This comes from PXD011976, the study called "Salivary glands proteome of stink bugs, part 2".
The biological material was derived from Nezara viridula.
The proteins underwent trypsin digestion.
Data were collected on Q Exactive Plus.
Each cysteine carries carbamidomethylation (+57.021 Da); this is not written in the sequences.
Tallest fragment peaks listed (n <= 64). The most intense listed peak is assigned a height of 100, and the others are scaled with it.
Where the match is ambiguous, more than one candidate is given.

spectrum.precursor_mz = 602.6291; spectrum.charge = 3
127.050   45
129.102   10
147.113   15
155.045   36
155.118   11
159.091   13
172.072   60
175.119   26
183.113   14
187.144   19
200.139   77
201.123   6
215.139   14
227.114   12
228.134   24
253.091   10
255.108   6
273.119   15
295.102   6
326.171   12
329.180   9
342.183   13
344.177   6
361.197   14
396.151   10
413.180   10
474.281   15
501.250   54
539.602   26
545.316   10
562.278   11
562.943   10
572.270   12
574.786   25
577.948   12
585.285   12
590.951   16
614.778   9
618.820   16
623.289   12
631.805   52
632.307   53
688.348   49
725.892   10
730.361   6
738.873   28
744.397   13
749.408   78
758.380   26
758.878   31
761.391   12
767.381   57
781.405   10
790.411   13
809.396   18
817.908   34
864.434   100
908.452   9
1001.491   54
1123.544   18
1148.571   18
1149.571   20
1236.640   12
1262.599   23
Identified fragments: [(155.045, "b2-NH3"), (159.091, "imm W"), (172.072, "b2"), (175.119, "y1"), (187.144, "int TI-CO"), (200.139, "int IN-CO"), (215.139, "int TI"), (228.134, "int IN"), (253.091, "int HD"), (255.108, "b3-H2O"), (273.119, "b3"), (329.180, "int TIN"), (361.197, "y2"), (413.180, "b5-H2O"), (474.281, "y3"), (501.250, "y8++"), (545.316, "y4"), (574.786, "y9++"), (623.289, "y10-NH3++"), (631.805, "y10++"), (632.307, "y10++ isotope"), (688.348, "y11++"), (730.361, "y12-NH3++"), (738.873, "y12++"), (749.408, "y6"), (758.380, "y13-H2O++"), (758.878, "y13-H2O++ isotope"), (767.381, "y13++"), (809.396, "y14-NH3++"), (817.908, "y14++"), (864.434, "y7"), (1001.491, "y8"), (1148.571, "y9"), (1149.571, "y9 isotope"), (1262.599, "y10")]
Match: GNTGTINFHDFGALWR
Reliability: 99%
Mods: none | Explained intensity: 74% | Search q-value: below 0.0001 | Organism: Nezara viridula | Measured neutral mass: 1804.865 Da